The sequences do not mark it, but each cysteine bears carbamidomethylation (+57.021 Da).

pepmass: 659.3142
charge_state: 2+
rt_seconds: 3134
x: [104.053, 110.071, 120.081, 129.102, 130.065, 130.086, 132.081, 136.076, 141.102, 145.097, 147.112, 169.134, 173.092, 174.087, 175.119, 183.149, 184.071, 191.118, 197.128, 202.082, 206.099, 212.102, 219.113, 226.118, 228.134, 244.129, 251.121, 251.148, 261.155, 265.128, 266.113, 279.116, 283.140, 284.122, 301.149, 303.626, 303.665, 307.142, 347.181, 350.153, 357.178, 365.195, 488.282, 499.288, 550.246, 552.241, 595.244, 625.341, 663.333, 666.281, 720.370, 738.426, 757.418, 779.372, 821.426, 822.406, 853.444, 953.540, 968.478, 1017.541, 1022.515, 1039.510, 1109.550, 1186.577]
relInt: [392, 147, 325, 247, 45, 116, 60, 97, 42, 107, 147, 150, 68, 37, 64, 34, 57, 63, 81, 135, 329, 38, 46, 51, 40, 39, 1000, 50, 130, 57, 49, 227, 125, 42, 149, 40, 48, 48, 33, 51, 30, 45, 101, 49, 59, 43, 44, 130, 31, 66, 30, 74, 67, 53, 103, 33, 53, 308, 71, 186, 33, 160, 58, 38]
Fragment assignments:
  104.053 imm. M
  110.071 imm. H
  120.081 imm. F
  129.102 y1-H2O
  130.086 y1-NH3
  147.112 y1
  191.118 internal FA-CO
  219.113 internal FA
  228.134 internal NL
  244.129 y2-NH3
  251.121 a2
  251.148 internal LH
  261.155 y2
  279.116 b2
  350.153 b3
  365.195 internal LHN
  488.282 y4
  625.341 y5
  738.426 y6
  853.444 y7
  968.478 y8
  1039.510 y9
  1186.577 y10
Shortlist: {"MFADDLHNLNK": "firm"}
Chemical formula: C57H88N16O18S
Mass error: -3.4 ppm
Matched intensity: 54%
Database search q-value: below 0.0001
From protein: Large ribosomal subunit protein mL51 (MRPL51, Q4U2R6)
Location: 102-112
Observed mass: 1316.614 Da

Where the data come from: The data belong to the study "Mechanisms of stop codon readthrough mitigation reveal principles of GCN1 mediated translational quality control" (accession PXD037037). Species in the dataset: Caenorhabditis elegans and Homo sapiens. Proteolysis was carried out with trypsin. Fragment spectra were generated by HCD and measured on Q Exactive HF.